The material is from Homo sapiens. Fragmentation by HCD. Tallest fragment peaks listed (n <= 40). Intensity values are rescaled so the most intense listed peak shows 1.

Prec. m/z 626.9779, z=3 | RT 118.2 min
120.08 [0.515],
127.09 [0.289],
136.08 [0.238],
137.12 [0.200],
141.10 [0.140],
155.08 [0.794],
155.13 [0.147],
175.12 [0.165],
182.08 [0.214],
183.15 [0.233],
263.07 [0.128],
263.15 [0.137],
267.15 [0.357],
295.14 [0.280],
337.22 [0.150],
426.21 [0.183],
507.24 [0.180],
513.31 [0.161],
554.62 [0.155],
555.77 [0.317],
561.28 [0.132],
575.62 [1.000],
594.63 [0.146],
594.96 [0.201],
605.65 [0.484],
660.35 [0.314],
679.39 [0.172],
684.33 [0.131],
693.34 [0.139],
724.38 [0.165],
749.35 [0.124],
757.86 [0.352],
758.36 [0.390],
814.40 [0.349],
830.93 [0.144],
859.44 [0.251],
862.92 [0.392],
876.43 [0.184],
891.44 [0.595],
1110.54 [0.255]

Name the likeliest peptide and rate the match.
PGPLEQFPHSM[Oxidation]EPQLR (prob. 0.99)

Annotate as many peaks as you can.
immonium F 120.08, a2 127.09, b2 155.08, y1 175.12, y8++ 507.24, y4 513.31, y9++ 555.77, y14+++ 575.62, y15+++ 594.63, y15+++ 13C 594.96, p-CH4SO+++ 605.65, y11-H2O++ 684.33, y11++ 693.34, y12++ 757.86, y12++ 13C 758.36, y13++ 814.40, y14-CH4SO++ 830.93, y15-CH4SO++ 859.44, y14++ 862.92, y7 876.43, y15++ 891.44, y9 1110.54